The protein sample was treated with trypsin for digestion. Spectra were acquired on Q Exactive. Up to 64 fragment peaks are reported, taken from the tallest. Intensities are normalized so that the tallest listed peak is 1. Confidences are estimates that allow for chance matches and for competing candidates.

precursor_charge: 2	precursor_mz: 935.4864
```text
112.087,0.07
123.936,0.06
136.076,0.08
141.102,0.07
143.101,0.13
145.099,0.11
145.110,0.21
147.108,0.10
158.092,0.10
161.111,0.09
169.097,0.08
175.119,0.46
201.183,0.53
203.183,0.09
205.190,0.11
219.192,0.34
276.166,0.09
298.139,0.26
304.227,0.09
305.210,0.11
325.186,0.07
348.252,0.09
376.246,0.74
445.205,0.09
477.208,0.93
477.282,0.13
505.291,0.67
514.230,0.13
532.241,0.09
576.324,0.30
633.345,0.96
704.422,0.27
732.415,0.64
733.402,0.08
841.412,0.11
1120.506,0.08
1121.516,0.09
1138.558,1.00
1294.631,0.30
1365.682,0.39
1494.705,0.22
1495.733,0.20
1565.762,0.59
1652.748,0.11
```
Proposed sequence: (+304.21)-AEAGVPAEFSIW(+31.99)TR
Est. probability: 0.90
Matched intensity: 71%; Cleavages seen: 8 of 13; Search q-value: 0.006; Neutral mass: 1868.958 Da
Labelled peaks:
* 175.119 = y(1) +R
* 276.166 = y(2) +T
* 841.412 = y(6)
* 1138.558 = y(9) +PAE
* 1294.631 = y(11) +GV
* 1365.682 = y(12) +A
* 1494.705 = y(13) +E
* 376.246 = b(1) +(+304.21)-A
* 505.291 = b(2) +E
* 576.324 = b(3) +A
* 633.345 = b(4) +G
* 732.415 = b(5) +V
* 158.092 = y(1)-NH3
* 477.208 = y(3)-NH3
* 1121.516 = y(9)-NH3
* 348.252 = a(1)
* 704.422 = a(5)
* 141.102 = internal-PA-CO
* 169.097 = internal-PA
* 298.139 = internal-PAE
* 325.186 = internal-AGVP
* 445.205 = internal-PAEF
* 112.087 = immonium R-NH3
* 305.210 = cleaved tag